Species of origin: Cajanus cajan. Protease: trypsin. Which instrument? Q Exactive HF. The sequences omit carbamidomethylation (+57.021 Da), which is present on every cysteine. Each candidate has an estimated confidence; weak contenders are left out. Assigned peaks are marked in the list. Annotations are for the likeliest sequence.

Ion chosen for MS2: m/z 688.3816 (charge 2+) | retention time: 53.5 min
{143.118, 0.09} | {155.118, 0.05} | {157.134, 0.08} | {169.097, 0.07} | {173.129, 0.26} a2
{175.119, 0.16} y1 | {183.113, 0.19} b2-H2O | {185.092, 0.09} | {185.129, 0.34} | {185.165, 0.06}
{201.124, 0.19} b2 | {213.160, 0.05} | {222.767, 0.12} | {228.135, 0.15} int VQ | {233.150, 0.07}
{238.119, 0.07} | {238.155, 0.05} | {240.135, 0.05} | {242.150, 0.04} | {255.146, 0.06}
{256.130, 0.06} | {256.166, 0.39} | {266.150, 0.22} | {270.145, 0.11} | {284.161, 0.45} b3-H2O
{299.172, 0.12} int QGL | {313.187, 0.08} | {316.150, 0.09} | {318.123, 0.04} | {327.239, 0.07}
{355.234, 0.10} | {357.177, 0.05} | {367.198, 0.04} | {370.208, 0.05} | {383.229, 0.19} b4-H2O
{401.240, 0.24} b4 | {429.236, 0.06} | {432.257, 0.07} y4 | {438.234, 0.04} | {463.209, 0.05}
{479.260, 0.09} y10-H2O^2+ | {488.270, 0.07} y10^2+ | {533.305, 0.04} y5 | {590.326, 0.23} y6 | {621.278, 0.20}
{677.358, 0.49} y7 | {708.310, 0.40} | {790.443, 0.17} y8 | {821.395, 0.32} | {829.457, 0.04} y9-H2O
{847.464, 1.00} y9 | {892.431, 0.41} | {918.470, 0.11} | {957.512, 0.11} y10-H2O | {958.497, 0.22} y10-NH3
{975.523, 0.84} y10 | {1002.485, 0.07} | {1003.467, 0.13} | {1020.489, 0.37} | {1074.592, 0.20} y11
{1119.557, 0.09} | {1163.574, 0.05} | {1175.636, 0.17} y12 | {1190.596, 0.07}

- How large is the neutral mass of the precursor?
  The m/z less the proton mass (1.00728), all multiplied by 2, is 1374.749 Da.

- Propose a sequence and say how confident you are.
  VTTVQGLSGTGSLR
Est. probability: 99%